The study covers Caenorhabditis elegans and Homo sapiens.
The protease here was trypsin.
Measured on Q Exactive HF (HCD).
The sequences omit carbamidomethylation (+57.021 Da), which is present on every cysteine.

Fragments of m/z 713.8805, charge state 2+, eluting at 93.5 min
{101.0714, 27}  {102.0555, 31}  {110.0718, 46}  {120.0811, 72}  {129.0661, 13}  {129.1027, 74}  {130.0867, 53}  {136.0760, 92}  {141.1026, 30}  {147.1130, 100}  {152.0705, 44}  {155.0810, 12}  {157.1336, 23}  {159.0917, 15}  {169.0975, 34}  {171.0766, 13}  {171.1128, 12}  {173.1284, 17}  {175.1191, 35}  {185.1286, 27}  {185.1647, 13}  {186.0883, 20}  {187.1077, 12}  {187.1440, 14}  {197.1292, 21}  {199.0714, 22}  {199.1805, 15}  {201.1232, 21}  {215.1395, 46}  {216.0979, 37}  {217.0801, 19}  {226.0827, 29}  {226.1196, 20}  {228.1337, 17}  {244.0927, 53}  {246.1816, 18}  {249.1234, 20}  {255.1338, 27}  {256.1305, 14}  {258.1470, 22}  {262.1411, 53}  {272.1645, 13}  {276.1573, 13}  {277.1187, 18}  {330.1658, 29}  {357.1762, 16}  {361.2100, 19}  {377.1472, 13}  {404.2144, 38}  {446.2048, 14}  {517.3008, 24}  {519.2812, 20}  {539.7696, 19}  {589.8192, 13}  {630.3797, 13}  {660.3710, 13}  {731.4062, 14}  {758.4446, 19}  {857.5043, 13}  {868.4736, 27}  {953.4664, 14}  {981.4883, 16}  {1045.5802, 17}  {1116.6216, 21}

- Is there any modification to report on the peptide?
  Yes, namely oxidation on M3.

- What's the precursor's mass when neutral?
  By the relation M = (m/z − 1.00728) × 2, M is 1425.746 Da.

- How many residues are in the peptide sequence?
  Peptide length = 12 residues.

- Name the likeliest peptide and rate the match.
  1. IAM(ox)NIHAWIVDK (very high, 99%)

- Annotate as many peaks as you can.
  {"imm(H)": 110.0718, "y1-H2O+": 129.1027, "y1-NH3+": 130.0867, "y1+": 147.1130, "a2+": 157.1336, "imm(W)": 159.0917, "b2+": 185.1286, "y2+": 262.1411, "y3+": 361.2100, "b4+": 446.2048, "y5+": 660.3710, "y6+": 731.4062, "y7+": 868.4736, "b8+": 953.4664}